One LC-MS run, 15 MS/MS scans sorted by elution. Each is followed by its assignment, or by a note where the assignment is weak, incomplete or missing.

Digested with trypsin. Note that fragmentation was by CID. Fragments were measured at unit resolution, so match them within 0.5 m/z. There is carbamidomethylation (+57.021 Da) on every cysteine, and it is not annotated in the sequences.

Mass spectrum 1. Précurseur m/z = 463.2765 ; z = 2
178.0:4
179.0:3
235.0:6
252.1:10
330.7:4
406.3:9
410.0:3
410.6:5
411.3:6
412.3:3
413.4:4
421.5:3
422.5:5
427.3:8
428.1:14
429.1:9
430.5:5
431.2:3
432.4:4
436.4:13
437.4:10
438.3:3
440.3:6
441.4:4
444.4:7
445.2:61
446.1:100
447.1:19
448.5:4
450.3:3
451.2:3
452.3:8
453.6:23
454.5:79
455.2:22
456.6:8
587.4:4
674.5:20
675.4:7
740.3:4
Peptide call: NHSIIITK, probability 95%
Neutral mass: 924.538 Da; Stretches of unproven order: I5-K8
Fragment ions: b2-NH3 = 235.0; b2 = 252.1; y7²⁺ = 406.3; b4 = 452.3; prec-H2O²⁺ = 454.5; prec-NH3²⁺ = 455.2; y5 = 587.4; y6 = 674.5; y6 isotope = 675.4

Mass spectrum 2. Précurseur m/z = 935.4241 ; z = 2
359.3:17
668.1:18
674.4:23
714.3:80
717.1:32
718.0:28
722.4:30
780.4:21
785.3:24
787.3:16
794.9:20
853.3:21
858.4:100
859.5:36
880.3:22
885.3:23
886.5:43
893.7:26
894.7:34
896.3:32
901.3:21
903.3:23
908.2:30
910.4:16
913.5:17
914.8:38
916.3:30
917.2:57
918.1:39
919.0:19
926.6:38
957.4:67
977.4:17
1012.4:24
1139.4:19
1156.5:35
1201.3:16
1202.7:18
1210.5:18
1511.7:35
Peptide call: FYTNCQVVGSPEEPSR, probability 90%
Neutral mass: 1868.834 Da; Stretches of unproven order: F1-Y2, T3-V7, G9-S10, P11-E13, P14-R16
Fragment ions: y3 = 359.3; b5-H2O = 668.1; y6 = 714.3; y14²⁺ = 780.4; y8 = 858.4; y8 isotope = 859.5; b7-NH3 = 896.3; b7 = 913.5; prec-H2O²⁺ = 926.6; y9 = 957.4; b8 = 1012.4; b10-NH3 = 1139.4; b10 = 1156.5; b13 = 1511.7

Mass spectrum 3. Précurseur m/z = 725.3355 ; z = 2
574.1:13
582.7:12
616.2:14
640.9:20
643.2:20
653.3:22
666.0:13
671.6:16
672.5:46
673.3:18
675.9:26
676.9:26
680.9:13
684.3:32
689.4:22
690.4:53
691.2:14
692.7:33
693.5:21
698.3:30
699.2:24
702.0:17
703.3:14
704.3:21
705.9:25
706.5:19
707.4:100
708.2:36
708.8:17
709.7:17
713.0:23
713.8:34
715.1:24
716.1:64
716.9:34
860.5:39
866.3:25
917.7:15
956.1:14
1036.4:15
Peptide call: GLDQGLDCDTISR, probability 90%
Neutral mass: 1448.656 Da; Stretches of unproven order: G1-D3, G5-L6, D7-R13
Fragment ions: y10²⁺ = 582.7; prec-H2O²⁺ = 716.1; y7 = 866.3; y9 = 1036.4

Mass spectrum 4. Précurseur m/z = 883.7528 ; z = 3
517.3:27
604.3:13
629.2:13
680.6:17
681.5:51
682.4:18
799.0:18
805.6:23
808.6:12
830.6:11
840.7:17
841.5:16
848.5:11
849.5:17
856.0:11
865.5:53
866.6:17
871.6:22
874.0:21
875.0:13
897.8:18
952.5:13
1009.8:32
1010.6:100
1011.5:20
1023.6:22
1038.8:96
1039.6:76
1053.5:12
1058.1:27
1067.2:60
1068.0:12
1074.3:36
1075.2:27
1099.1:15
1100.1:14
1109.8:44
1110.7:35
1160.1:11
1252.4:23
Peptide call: SHSEIVSGTGENIGEVTSGGFSPCLK, probability 90%
Neutral mass: 2648.237 Da; Stretches of unproven order: S1-V16, G20-F21, P23-L25
Fragment ions: y4 = 517.3; y5 = 604.3; b16²⁺ = 799.0; y7 = 808.6; b17²⁺ = 849.5; y8 = 865.5; y8 isotope = 866.6; y9 = 952.5; b21²⁺ = 1023.6; y10 = 1053.5; b22-H2O²⁺ = 1058.1; b22²⁺ = 1067.2; b25²⁺ = 1252.4

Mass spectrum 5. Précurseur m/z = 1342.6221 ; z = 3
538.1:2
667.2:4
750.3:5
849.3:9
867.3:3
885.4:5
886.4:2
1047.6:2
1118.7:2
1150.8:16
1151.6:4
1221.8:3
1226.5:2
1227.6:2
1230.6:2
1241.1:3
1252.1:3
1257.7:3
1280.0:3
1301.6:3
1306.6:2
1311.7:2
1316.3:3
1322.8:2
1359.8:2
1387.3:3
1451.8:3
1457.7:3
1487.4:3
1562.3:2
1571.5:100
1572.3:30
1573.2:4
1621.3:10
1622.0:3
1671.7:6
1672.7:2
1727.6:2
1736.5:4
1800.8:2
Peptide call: EPEAEETVPAAEESDAAPEETEEKPEIVIETAPADFR, probability 90%
Neutral mass: 4024.844 Da; Stretches of unproven order: E1-T7, P9-A10, A11-E12, E13-D15, P18-K24, P25-I27, V28-R37
Fragment ions: b6-H2O = 667.2; y15-H2O²⁺ or y15-NH3²⁺ = 849.3; b8-H2O = 867.3; b8 = 885.4; b8 isotope = 886.4; y10 = 1118.7; y20²⁺ = 1150.8; y22²⁺ = 1221.8; y25²⁺ = 1387.3; y13 = 1457.7; y27²⁺ = 1487.4; y29-H2O²⁺ = 1562.3; y29²⁺ = 1571.5; y30²⁺ = 1621.3

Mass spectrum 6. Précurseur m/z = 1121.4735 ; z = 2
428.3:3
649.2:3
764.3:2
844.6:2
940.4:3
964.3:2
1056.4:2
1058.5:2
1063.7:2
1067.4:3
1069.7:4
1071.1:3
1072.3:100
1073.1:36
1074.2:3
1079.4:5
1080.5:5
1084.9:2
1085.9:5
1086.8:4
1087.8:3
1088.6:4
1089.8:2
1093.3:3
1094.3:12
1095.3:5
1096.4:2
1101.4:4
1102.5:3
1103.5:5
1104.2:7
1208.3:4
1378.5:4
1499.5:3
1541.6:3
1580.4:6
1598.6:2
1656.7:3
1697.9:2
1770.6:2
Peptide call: GGMGGILDYGIEDAEDGAACDR, probability 90%
Neutral mass: 2240.932 Da; Stretches of unproven order: G1-L7, G10-I11, A14-E15, G17-R22
Fragment ions: y6 = 649.2; y7 = 764.3; y9 = 964.3; y10 = 1079.4; y11 = 1208.3; y13 = 1378.5; y14 = 1541.6; y15 = 1656.7

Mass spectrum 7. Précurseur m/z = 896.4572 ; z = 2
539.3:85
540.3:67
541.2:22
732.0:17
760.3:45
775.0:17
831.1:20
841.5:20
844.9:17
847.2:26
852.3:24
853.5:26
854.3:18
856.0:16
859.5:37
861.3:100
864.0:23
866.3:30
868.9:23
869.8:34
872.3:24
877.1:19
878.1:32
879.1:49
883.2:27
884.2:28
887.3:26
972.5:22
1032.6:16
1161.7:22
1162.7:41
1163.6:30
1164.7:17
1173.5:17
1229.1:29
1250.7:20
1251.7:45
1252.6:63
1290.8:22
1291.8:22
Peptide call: SSTDAASSLLVTALNEGR, probability 60%; alternatively other, probability 40%
Neutral mass: 1790.900 Da
Fragment ions: y7 = 760.3; y8-H2O = 841.5; y8 = 859.5; prec-H2O²⁺ = 887.3; y9 = 972.5; b11 = 1032.6

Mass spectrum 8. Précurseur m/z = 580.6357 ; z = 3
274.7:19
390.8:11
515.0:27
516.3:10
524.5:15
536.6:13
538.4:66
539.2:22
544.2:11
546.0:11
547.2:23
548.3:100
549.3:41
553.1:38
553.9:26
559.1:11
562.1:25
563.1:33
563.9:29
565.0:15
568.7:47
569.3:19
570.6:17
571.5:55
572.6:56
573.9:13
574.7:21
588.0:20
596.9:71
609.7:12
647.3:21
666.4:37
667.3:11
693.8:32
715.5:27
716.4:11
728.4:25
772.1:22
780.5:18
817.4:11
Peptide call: NPFVVCGATFVPIYR, probability 60%; alternatively other, probability 40%
Neutral mass: 1738.885 Da
Fragment ions: y4²⁺ = 274.7; b10-H2O²⁺ = 538.4; b10²⁺ = 547.2; y4 = 548.3; y4 isotope = 549.3; prec-H2O³⁺ = 574.7; b11-H2O²⁺ = 588.0; b11²⁺ = 596.9; y5 = 647.3

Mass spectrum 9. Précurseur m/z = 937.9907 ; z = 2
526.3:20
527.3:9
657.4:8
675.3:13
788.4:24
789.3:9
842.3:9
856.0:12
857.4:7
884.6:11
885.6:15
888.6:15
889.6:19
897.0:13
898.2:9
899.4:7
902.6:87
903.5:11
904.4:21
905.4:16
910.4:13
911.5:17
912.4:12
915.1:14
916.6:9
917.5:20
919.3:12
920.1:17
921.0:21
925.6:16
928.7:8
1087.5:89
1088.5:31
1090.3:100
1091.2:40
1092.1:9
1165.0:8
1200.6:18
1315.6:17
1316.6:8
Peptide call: FIEGLDLPEDAQSSLLK, probability 90%
Neutral mass: 1873.967 Da; Stretches of unproven order: F1-L5, P8-K17
Fragment ions: y6-H2O or b6-H2O = 657.4; b6 or y6 = 675.3; b7 = 788.4; b7 isotope = 789.3; a8 = 857.4; prec-H2O²⁺ = 928.7; y10 = 1087.5; y10 isotope = 1088.5; y11 = 1200.6; y12 = 1315.6; y12 isotope = 1316.6

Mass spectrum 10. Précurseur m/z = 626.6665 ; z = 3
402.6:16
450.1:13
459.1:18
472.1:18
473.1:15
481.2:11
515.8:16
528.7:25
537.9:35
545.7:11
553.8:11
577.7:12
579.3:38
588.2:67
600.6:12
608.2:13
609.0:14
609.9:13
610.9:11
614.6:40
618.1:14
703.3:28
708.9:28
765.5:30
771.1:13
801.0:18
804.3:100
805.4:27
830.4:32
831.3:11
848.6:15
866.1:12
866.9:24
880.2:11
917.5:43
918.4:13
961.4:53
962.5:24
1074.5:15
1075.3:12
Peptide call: SGTLFDNILITDDAALAK, probability 90%
Neutral mass: 1876.978 Da; Stretches of unproven order: S1-I8, D13-K18
Fragment ions: y8²⁺ = 402.6; y9²⁺ = 459.1; b9²⁺ = 481.2; y10²⁺ = 515.8; b10-H2O²⁺ = 528.7; b10²⁺ = 537.9; b11-H2O²⁺ = 579.3; y6 = 588.2; y7 = 703.3; b15-H2O²⁺ = 765.5; y8 = 804.3; y8 isotope = 805.4; y9 = 917.5; y9 isotope = 918.4; b9 = 961.4; b9 isotope = 962.5; b10 = 1074.5; b10 isotope = 1075.3

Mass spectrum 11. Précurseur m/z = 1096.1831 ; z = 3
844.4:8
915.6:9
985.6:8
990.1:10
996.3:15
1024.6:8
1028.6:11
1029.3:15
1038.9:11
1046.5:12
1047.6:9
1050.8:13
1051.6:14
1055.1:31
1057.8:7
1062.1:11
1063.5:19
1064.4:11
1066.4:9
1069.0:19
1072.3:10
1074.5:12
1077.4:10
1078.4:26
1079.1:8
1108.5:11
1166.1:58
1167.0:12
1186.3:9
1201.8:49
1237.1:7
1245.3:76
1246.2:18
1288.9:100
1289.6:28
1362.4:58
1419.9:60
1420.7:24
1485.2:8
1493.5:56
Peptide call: DSVFDFSSADDSLAAAAEDSSFSLVDAKPPPK, probability 90%
Neutral mass: 3285.527 Da; Stretches of unproven order: S2-V3, S12-A14, A17-F22, S23-K32
Fragment ions: y16²⁺ = 844.4; y18²⁺ = 915.6; y10 = 1051.6; y31³⁺ = 1057.8; y22²⁺ = 1108.5; y23²⁺ = 1166.1; b11 = 1186.3; y24²⁺ = 1201.8; y25²⁺ = 1245.3; y26²⁺ = 1288.9; y27²⁺ = 1362.4; y28²⁺ = 1419.9; y29²⁺ = 1493.5

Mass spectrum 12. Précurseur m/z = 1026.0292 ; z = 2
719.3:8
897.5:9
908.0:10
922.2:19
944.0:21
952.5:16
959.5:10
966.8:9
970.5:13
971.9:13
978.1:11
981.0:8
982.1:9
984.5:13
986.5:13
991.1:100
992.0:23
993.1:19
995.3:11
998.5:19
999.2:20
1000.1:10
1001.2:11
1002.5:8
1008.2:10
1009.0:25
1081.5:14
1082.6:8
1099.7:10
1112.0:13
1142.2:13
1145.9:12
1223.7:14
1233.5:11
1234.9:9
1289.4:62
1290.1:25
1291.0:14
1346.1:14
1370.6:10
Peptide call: YQYLLFAAEPYEVIGFK, probability 90%
Neutral mass: 2050.044 Da; Stretches of unproven order: Y1-L5, P10-K17
Fragment ions: y8 = 952.5; b8 = 970.5; y9 or b9-H2O = 1081.5; b9 = 1099.7; y11 = 1223.7; y12 = 1370.6

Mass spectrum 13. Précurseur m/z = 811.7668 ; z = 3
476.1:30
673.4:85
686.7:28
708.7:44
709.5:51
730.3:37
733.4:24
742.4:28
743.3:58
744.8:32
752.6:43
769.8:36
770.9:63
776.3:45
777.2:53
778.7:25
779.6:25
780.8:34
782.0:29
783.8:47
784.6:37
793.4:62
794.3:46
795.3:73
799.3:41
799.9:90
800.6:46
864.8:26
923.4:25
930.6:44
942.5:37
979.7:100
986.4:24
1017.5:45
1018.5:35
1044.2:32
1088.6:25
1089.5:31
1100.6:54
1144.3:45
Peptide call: YGSAAVQNALEQLASIDLIELSK, probability 60%; alternatively other, probability 40%
Neutral mass: 2432.279 Da
Fragment ions: y4 = 476.1; b13²⁺ = 673.4; b14²⁺ = 708.7; y13²⁺ = 730.3; b15²⁺ = 752.6; b18²⁺ = 923.4; y8 = 930.6; b19²⁺ = 979.7; y9 = 1017.5; y9 isotope = 1018.5; b20²⁺ = 1044.2; y10 = 1088.6; b21²⁺ = 1100.6; b22²⁺ = 1144.3

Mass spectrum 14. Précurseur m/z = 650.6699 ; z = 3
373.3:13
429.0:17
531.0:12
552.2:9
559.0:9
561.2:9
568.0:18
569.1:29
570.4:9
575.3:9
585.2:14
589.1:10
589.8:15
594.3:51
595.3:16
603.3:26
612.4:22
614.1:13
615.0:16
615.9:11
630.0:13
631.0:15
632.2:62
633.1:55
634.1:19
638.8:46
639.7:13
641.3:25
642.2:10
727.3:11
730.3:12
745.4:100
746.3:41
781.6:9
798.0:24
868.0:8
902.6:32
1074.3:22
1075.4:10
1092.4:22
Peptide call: ELLEELYDSIINEEIK, probability 90%
Neutral mass: 1948.988 Da; Stretches of unproven order: E1-L3, D8-S9, N12-E13, E14-I15
Fragment ions: y6²⁺ = 373.3; y9²⁺ = 531.0; b10-H2O²⁺ = 594.3; b10²⁺ or y10-H2O²⁺ = 603.3; y10²⁺ = 612.4; b5 = 614.1; y5 = 632.2; b6 = 727.3; y6 = 745.4; y6 isotope = 746.3; b13²⁺ = 781.6; y13²⁺ = 798.0; b15²⁺ = 902.6; b9 = 1092.4

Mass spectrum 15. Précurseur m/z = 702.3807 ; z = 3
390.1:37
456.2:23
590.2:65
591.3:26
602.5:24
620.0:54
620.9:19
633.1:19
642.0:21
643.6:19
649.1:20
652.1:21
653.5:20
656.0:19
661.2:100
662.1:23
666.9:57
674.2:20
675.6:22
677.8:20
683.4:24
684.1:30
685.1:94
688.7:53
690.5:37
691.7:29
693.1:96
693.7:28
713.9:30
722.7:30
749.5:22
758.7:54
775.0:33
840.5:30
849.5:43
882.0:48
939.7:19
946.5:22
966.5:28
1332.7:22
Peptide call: ASALLTVQTLMSDLASLQSR, probability 90%
Neutral mass: 2104.120 Da; Stretches of unproven order: A1-L4, V7-L14, S16-L17, Q18-S19
Fragment ions: y3 = 390.1; b5 = 456.2; y5 = 590.2; y5 isotope = 591.3; y6 = 661.2; y6 isotope = 662.1; b14-H2O²⁺ = 713.9; b14²⁺ = 722.7; b15-H2O²⁺ = 749.5; b15²⁺ = 758.7; y14²⁺ = 775.0; b17-H2O²⁺ = 849.5; y16²⁺ = 882.0; b19²⁺ = 966.5